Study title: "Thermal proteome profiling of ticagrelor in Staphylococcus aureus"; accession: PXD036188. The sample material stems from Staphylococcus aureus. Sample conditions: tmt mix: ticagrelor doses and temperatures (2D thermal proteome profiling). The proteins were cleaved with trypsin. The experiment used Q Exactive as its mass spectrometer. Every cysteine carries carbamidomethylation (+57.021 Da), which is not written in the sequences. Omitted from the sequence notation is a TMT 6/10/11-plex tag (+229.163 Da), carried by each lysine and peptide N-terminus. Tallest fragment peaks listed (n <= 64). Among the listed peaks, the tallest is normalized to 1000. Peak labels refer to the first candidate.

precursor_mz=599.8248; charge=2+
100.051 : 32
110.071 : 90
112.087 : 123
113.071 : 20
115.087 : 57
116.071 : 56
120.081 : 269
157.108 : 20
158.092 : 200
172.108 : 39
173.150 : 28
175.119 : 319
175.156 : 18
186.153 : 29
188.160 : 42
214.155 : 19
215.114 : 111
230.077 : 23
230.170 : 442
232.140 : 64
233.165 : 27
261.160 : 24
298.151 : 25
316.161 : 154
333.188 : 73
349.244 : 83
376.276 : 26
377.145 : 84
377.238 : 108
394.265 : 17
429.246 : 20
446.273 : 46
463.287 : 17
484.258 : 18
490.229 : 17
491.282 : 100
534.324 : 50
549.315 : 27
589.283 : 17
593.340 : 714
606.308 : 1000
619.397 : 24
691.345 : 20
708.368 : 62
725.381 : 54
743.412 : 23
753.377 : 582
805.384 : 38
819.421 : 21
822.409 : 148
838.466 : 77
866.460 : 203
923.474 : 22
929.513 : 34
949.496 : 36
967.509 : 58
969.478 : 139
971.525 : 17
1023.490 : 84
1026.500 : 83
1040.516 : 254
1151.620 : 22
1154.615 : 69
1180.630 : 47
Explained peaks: 112.087 imm. R-NH3, 120.081 imm. F, 157.108 y(1)-H2O, 158.092 y(1)-NH3, 175.119 y(1), 215.114 y(2)-NH3, 230.077 ND internal, 230.170 tag ion, 232.140 y(2), 233.165 FI-CO internal, 261.160 FI internal, 316.161 y(3)-NH3, 333.188 y(3), 349.244 a(1), 377.145 NDF internal, 377.238 b(1), 429.246 y(4)-NH3, 446.273 y(4), 463.287 a(2), 490.229 NDFI internal, 491.282 b(2), 589.283 b(3)-NH3, 593.340 y(5), 606.308 b(3), 691.345 y(6)-NH3, 708.368 y(6), 725.381 a(4), 753.377 b(4), 805.384 y(7)-NH3, 822.409 y(7), 838.466 a(5), 866.460 b(5), 949.496 b(6)-H2O, 967.509 b(6)
Putative peptide: FNDFITGR
Estimated confidence: 99%
Mass error: +0.4 ppm
Bonds covered: 7 of 7
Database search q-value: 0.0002
Source protein: 6,7-dimethyl-8-ribityllumazine synthase (ribH, P0C600)
Organism: Staphylococcus aureus
Stretches of unproven order: none